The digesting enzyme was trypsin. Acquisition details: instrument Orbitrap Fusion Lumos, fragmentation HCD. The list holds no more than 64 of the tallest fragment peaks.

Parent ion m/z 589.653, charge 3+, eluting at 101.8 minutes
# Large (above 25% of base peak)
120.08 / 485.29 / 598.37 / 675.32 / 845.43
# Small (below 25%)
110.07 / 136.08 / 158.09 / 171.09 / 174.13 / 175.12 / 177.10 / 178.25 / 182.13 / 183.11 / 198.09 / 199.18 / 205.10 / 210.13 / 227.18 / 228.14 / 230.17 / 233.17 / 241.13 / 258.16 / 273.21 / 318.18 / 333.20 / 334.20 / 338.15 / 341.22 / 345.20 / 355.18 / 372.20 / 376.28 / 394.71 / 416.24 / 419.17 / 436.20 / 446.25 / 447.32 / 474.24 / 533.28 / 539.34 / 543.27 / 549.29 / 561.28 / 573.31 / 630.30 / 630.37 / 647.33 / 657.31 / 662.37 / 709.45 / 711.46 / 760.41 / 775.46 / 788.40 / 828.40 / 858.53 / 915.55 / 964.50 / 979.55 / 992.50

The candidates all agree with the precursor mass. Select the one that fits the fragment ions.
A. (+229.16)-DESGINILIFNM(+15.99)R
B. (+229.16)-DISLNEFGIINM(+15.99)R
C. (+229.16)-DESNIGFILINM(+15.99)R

(C)

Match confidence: very high, 99%
Fragment annotation: {"175.12": "y1", "436.20": "y3", "549.29": "y4", "662.37": "y5", "775.46": "y6", "979.55": "y8", "345.20": "b1", "474.24": "b2", "561.28": "b3", "675.32": "b4", "788.40": "b5", "845.43": "b6", "992.50": "b7", "158.09": "y1-NH3", "258.16": "y2-CH4SO", "372.20": "y3-CH4SO", "419.17": "y3-NH3", "485.29": "y4-CH4SO", "598.37": "y5-CH4SO", "711.46": "y6-CH4SO", "858.53": "y7-CH4SO", "915.55": "y8-CH4SO", "543.27": "b3-H2O", "657.31": "b4-H2O", "828.40": "b6-NH3", "446.25": "a2", "533.28": "a3", "647.33": "a4", "760.41": "a5", "964.50": "a7", "177.10": "GF-CO internal", "199.18": "IL-CO internal", "205.10": "GF internal", "227.18": "IL internal", "228.14": "NI internal", "318.18": "IGF internal", "341.22": "LIN internal", "120.08": "imm(F)", "230.17": "cleaved tag"}